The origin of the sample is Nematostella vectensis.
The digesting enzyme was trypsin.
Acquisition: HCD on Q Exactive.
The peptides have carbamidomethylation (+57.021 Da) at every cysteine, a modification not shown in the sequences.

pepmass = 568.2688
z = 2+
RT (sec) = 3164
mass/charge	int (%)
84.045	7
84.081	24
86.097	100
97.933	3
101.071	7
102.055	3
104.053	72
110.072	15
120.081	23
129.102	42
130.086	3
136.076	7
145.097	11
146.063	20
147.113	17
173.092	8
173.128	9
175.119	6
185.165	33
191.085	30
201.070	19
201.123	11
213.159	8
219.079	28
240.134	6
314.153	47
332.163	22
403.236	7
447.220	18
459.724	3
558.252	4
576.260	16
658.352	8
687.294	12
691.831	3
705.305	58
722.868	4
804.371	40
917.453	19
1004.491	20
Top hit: MSLVEEGNEK - 99%
PTMs: none
Formula: C46H78N12O19S
Calculated mass: 1134.5227 Da
Intensity explained: 84%
Bonds covered: 7 of 9
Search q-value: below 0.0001
Source protein: Alpha-1,4 glucan phosphorylase (NEMVEDRAFT_v1g246875, A7SR65)
Protein positions: 433-442
Measured neutral mass: 1134.523 Da
Peak identities: 84.045: immonium E-H2O, 84.081: immonium K-NH3, 86.097: immonium L/I, 102.055: immonium E, 104.053: immonium M, 129.102: y1-H2O, 130.086: y1-NH3, 147.113: y1, 173.128: SL-CO internal, 185.165: LV-CO internal, 191.085: a2, 201.070: b2-H2O, 201.123: SL internal, 213.159: LV internal, 219.079: b2, 314.153: b3-H2O, 332.163: b3, 447.220: y4, 558.252: y5-H2O, 576.260: y5, 687.294: y6-H2O, 705.305: y6, 804.371: y7, 917.453: y8, 1004.491: y9